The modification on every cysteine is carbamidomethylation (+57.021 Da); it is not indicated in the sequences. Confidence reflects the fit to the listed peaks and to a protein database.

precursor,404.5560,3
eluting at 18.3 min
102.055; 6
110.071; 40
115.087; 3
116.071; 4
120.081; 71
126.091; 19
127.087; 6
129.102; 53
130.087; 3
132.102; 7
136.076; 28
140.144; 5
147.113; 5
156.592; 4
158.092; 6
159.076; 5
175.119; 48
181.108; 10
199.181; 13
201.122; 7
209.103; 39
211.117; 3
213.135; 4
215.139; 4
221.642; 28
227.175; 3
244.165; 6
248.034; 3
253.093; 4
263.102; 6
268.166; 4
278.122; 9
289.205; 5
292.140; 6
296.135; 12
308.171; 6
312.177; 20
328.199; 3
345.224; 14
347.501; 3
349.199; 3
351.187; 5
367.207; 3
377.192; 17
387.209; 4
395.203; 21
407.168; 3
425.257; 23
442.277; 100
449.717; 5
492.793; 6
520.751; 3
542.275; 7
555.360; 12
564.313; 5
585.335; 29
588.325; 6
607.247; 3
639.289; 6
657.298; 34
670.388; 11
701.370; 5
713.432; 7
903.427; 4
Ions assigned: 175.119 -> y1, 345.224 -> y2, 442.277 -> y3, 221.642 -> y3^2, 555.360 -> y4, 670.388 -> y5, 209.103 -> b2, 296.135 -> b3, 395.203 -> b4, 542.275 -> b5, 657.298 -> b6, 158.092 -> y1-17, 328.199 -> y2-17, 278.122 -> b3-18, 377.192 -> b4-18, 639.289 -> b6-18, 181.108 -> a2, 367.207 -> a4, 159.076 -> int. AS, 263.102 -> int. FD, 268.166 -> int. PK[Acetyl], 110.071 -> imm. H, 120.081 -> imm. F, 126.091 -> imm. K(ac)-17
Ranked matches:
  HASVFDLPK[Acetyl]R, probability 0.99
Modified residues: acetylation on K9; Chemical formula: C55H86N16O15; Theoretical neutral mass: 1210.6459 Da; Matched intensity: 62%; Backbone bonds with an ion: 8 of 9; Source protein: Phosphoglycerate kinase (pgk, Q9Z519); Organism: Streptomyces coelicolor; Measured neutral mass: 1210.646 Da

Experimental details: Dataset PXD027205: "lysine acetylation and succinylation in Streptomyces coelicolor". Derived from Streptomyces coelicolor. Experimental condition: strain: M145; material: mycelium cells; medium: TSB with 50 mM glucose; time: log phase, 2 days. The proteins underwent trypsin digestion. Tandem mass spectra were obtained on Q Exactive HF-X by means of HCD fragmentation.